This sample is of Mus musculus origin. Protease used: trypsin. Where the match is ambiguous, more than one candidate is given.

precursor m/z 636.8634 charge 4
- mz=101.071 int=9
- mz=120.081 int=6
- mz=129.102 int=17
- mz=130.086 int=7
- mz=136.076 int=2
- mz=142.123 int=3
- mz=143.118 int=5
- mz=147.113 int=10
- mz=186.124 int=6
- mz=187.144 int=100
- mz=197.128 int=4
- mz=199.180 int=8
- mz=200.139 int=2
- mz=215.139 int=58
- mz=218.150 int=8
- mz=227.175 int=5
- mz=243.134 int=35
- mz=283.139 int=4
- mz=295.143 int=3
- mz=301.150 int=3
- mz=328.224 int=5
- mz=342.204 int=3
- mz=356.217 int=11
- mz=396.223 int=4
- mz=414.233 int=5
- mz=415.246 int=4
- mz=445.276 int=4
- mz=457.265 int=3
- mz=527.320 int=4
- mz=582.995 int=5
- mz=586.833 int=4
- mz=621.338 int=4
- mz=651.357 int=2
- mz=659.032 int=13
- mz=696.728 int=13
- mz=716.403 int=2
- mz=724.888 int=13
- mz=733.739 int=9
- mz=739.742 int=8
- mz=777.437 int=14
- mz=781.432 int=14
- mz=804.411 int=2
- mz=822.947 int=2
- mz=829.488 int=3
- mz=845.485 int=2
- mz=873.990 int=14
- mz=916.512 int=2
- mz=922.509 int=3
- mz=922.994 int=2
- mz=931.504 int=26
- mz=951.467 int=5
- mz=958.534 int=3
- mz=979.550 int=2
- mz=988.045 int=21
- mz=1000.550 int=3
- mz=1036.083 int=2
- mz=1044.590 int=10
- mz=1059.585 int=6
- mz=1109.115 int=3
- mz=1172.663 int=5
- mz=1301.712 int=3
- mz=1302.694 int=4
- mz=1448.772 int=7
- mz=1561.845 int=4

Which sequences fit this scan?
TLLEILDGKIFELTELRDNLAK
Probability correct: 99%
Close rivals: none in contention

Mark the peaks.
y1 147.113 | y2 218.150 | y4 445.276 | y6 716.403 | y7 829.488 | y7(2+) 415.246 | y8 958.534 | y9 1059.585 | y10 1172.663 | y10(2+) 586.833 | y11 1301.712 | y11(2+) 651.357 | y12 1448.772 | y12(2+) 724.888 | y13 1561.845 | y13(2+) 781.432 | y14(2+) 845.485 | y15(2+) 873.990 | y15(3+) 582.995 | y16(2+) 931.504 | y16(3+) 621.338 | y17(2+) 988.045 | y17(3+) 659.032 | y18(2+) 1044.590 | y18(3+) 696.728 | y19(2+) 1109.115 | y19(3+) 739.742 | y20(3+) 777.437 | b2 215.139 | b3 328.224 | b4 457.265 | y1-H2O 129.102 | y1-NH3 130.086 | y2-H2O 200.139 | y16-NH3(2+) 922.994 | y18-NH3(2+) 1036.083 | b2-H2O 197.128 | a2 187.144 | internal GK 186.124 | internal LL-CO 199.180 | internal LL 227.175 | internal LE 243.134 | internal DGK 301.150 | internal ILD 342.204 | internal LLE 356.217 | internal LDGK 414.233 | immonium F 120.081

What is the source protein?
Homer protein homolog 1 (Homer1, Q9Z2Y3), residues 340 to 361.

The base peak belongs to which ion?
The peak at m/z 187.144 is a2: the first 2 residues (TL), charge 1+, minus CO.

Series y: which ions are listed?
y1, y2, y4, y6, y7, y8, y9, y10, y11, y12, y13, y14, y15, y16, y17, y18, y19 and y20.